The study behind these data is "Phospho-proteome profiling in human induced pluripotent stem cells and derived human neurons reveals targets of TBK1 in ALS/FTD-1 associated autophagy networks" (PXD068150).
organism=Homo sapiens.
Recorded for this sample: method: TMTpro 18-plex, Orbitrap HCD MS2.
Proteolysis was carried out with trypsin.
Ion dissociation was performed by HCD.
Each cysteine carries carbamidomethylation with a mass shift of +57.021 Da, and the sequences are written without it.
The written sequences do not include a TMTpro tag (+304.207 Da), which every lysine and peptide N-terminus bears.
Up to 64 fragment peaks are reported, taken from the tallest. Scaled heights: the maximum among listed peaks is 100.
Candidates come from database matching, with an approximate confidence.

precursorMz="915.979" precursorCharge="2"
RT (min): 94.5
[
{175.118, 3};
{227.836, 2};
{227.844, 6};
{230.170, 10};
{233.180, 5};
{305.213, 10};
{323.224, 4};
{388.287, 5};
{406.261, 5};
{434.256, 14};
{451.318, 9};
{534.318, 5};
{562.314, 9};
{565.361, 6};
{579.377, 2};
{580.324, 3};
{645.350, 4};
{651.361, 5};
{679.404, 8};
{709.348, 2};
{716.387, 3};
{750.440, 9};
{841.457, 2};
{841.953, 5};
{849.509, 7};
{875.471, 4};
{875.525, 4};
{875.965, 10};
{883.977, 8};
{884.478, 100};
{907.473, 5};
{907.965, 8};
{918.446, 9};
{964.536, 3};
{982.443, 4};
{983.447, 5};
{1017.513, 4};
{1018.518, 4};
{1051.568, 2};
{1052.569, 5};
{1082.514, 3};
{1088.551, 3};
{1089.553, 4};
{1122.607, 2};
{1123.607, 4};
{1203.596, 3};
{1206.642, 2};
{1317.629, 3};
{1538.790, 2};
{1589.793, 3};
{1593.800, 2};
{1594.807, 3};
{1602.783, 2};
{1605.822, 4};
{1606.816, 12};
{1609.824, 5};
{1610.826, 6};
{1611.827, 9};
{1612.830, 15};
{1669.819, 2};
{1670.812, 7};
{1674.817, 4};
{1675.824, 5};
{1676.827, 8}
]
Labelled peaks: 451.318 is y1 +K, 565.361 is y2 +N, 679.404 is y3 +N, 750.440 is y4 +A, 849.509 is y5 +V, 964.536 is y6 +D, 1051.568 is y7 +S, 1122.607 is y8 +A, 434.256 is b1 +E, 562.314 is b2 +Q, 709.348 is b3 +M[+15.9949], 982.443 is b6 +ASD, 645.350 is b3-CH4SO, 716.387 is b4-CH4SO, 918.446 is b6-CH4SO, 1017.513 is b7-CH4SO, 1088.551 is b8-CH4SO, 406.261 is a1, 534.318 is a2, 883.977 is precursor-CH4SO++, 305.213 is cleaved tag, 983.447 is b6 M+1, 1018.518 is b7-CH4SO M+1, 1089.553 is b8-CH4SO M+1
Top hit: EQM[+15.9949]ASDVANNK (99%)
Molecular formula: C63[13C]14H129N17[15N]4O27S; Cleavages seen: 10 of 10; Protein: DNA (cytosine-5)-methyltransferase 3B (DNMT3B, Q9UBC3); Protein's organism: Homo sapiens; Order not shown by the fragments: none